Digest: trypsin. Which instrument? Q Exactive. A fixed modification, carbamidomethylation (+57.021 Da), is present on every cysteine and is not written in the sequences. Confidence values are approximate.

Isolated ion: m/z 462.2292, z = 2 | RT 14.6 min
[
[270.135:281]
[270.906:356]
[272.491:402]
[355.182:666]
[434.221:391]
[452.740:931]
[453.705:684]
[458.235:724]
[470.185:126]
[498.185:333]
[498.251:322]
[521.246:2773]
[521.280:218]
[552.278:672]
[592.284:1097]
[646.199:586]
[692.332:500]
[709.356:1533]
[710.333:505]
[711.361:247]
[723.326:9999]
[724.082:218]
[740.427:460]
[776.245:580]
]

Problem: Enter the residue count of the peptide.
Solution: It contains 8 residues.

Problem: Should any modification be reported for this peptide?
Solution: No modification to report.

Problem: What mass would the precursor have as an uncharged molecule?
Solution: 922.444 Da, which is the difference m/z − 1.00728 multiplied by 2.

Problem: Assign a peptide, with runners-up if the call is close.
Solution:
* TVMASMQR - confident

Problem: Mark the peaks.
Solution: y6 = 723.326, y4 = 521.246, y5 = 592.284, p-NH3++ = 453.705, y3 = 434.221

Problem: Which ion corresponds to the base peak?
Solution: m/z 723.326 is labelled y6, which refers to the last 6 residues (MASMQR), charge 1+.

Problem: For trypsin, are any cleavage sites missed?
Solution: No missed sites.

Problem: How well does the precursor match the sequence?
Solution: Calculation gives m/z 462.2255, hence an error of +8.0 ppm.

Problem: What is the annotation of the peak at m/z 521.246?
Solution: That's y4 at m/z 521.246, in other words the last 4 residues (SMQR), charge 1+.